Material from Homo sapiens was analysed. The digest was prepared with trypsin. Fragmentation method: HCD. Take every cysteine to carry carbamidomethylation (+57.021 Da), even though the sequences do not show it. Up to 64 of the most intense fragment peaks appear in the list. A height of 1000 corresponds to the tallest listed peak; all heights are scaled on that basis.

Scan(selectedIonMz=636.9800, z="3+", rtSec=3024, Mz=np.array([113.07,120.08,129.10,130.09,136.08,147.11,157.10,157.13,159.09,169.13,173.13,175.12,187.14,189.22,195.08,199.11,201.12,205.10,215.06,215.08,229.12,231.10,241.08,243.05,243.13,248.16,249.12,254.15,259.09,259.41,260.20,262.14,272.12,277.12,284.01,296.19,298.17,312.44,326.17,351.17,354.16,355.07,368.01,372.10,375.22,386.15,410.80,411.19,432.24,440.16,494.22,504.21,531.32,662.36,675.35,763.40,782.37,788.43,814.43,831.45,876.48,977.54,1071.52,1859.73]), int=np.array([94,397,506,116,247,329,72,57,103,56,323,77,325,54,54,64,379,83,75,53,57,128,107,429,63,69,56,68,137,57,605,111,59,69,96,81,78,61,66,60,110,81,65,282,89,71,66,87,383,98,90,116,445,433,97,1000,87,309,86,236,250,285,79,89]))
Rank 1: EELGTVN[+0.9840]GMTITMVGDLK, 0.98
Modified residues: deamidation on N7
Chemical formula: C80H137N19O30S2
Error: -2.0 ppm
Intensity explained: 55%
Cleavages seen: 10 of 17
Protein match: Multifunctional protein CAD (CAD, P27708)
Residues: 2065-2082
Measured neutral mass: 1907.918 Da
Residues the ladder does not order: L3-M9
Fragment matches: 763.40: y7, 260.20: y2, 129.10: y1-H2O, 531.32: y5, 662.36: y6, 432.24: y4, 201.12: internal-TV, 147.11: y1, 173.13: internal-TV-CO, 977.54: y9, 876.48: y8, 259.09: b2, 231.10: a2, 130.09: y1-NH3, 354.16: b3-H2O, 241.08: b2-H2O, 375.22: y3, 411.19: b4-H2O, 157.10: internal-VG, 243.13: internal-EL, 272.12: internal-VN[+0.9840]G, 229.12: internal-DL